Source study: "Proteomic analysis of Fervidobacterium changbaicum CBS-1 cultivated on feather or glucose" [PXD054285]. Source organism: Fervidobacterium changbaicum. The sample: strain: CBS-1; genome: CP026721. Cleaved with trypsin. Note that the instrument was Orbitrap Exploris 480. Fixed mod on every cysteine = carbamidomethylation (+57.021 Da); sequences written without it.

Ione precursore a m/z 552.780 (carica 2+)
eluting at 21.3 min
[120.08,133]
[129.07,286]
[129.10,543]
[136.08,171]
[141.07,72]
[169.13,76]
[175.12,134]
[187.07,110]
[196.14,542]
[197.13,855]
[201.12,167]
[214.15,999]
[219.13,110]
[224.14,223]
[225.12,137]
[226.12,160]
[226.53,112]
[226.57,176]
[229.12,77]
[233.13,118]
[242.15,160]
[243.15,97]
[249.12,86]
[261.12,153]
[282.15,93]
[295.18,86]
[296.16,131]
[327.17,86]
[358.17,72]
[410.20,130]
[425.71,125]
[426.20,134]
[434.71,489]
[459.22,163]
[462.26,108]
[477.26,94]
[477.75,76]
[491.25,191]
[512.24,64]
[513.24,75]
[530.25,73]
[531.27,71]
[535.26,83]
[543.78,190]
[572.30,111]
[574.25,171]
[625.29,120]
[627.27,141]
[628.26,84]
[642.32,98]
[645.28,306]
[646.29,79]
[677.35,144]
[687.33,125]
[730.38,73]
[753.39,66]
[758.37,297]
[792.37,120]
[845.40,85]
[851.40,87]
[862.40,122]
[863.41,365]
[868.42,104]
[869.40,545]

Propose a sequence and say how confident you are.
QIADTNKDLS 0.99

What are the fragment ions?
ion	m/z
internal AD	187.07
y2-H2O	201.12
a2	214.15
y2	219.13
b2-H2O	224.14
b2-NH3	225.12
internal DL	229.12
b2	242.15
internal NK	243.15
b3-H2O	295.18
b3-NH3	296.16
internal NKD	358.17
b4-H2O	410.20
b8-H2O 2+	434.71
internal DTNK	459.22
y4	462.26
b9-H2O 2+	491.25
b5-NH3	512.24
prec-H2O 2+	543.78
b6-H2O	625.29
y6	677.35
b7-H2O	753.39
y7	792.37
y8-H2O	845.40
y8	863.41
b8-H2O	868.42
b8-NH3	869.40

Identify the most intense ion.
m/z 214.15 is a2: the first 2 residues (QI), charge 1+, minus CO.